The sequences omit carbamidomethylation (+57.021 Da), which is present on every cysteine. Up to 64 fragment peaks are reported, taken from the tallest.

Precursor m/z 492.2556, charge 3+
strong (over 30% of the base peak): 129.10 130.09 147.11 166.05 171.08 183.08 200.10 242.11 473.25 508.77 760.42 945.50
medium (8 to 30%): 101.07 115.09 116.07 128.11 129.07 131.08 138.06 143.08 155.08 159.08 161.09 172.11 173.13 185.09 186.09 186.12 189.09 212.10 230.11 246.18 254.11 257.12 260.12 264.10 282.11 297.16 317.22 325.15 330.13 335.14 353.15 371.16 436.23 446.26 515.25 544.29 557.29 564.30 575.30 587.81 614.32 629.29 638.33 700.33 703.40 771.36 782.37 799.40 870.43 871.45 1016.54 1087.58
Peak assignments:
| m/z | ion |
|---|---|
| 147.11 | y1 +K |
| 246.18 | y2 +V |
| 317.22 | y3 +A |
| 446.26 | y4 +E |
| 575.30 | y5 +E |
| 703.40 | y6 +K |
| 760.42 | y7 +G |
| 945.50 | y9 +GQ |
| 473.25 | y9++ |
| 1016.54 | y10 +A |
| 508.77 | y10++ |
| 1087.58 | y11 +A |
| 544.29 | y11++ |
| 587.81 | y12++ +S |
| 638.33 | y13++ +T |
| 200.10 | b2 +AQ |
| 515.25 | b11++ |
| 129.10 | y1-H2O |
| 130.09 | y1-NH3 |
| 557.29 | y5-H2O |
| 871.45 | y8-NH3 |
| 436.23 | y8-NH3++ |
| 183.08 | b2-NH3 |
| 371.16 | b4-NH3 |
| 172.11 | a2 |
| 115.09 | int(AA-CO) |
| 129.07 | int(AG) |
| 131.08 | int(SA-CO) |
| 143.08 | int(AA) |
| 159.08 | int(SA) |
| 161.09 | int(TS-CO) |
| 171.08 | int(TS-H2O) |
| 186.09 | int(GQ) |
| 186.12 | int(GK) |
| 189.09 | int(TS) |
| 212.10 | int(QT-H2O) |
| 230.11 | int(QT) |
| 242.11 | int(TSA-H2O) |
| 257.12 | int(AGQ) |
| 260.12 | int(TSA) |
| 330.13 | int(EEA) |
| 101.07 | immonium Q |
Peptide call: AQTSAAGQGKEEAVK 99%
PTMs: none
Calculated mass: 1473.7423 Da
Explained intensity: 79%
Cleavages seen: 12 of 14
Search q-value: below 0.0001
Organism: Mus musculus
Precursor neutral mass: 1473.745 Da

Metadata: Origin (species): Mus musculus. Recorded for this sample: fraction: SAX fraction pH 11. The peptides result from digestion with trypsin. Fragmentation was carried out by HCD.